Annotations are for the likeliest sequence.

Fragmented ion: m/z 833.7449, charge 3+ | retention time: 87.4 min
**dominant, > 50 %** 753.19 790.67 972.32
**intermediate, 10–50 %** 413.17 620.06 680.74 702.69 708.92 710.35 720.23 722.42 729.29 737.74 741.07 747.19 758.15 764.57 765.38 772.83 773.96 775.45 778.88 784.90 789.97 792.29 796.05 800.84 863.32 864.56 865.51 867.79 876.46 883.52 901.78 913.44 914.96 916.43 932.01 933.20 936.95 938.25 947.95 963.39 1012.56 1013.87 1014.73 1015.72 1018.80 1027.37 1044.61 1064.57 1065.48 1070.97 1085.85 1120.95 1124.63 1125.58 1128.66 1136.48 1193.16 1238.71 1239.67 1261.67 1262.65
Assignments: y11^2 620.06, y6 729.29, b20^3 747.19, y20^3 758.15, b7 765.38, b8 864.56, b8 isotope 865.51, y16^2 932.01, b18^2 963.39, y9 1012.56, y17^2 1013.87, b19^2 1027.37, y19^2 1085.85, b10 1124.63, y20^2 1136.48, y11 1238.71, b11 1261.67, b11 isotope 1262.65
Putative IDs:
1. DLTGSYKVPYHPEGPEGPKWEL, 99%
Modifications: none; Calculated monoisotopic mass: 2498.2118 Da; Precursor error: +0.4 ppm; Share of listed intensity explained: 30%; Bonds covered: 13 of 21; Neutral mass: 2498.213 Da; Order not shown by the fragments: D1-L2, G4-S5, P9-Y10, P12-E13, G14-E16, G17-P18, E21-L22

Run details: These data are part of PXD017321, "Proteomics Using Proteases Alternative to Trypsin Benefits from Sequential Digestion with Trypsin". The sample analysed here came from Schizosaccharomyces pombe OY26. Experimental condition: strain: oy26; material: whole cell lysate; extract: in-gel digest with AspN. Digested with Asp-N. Mass spectrometer: LTQ Orbitrap Elite. Fragmentation method: CID. Fragment tolerance: 0.5 m/z.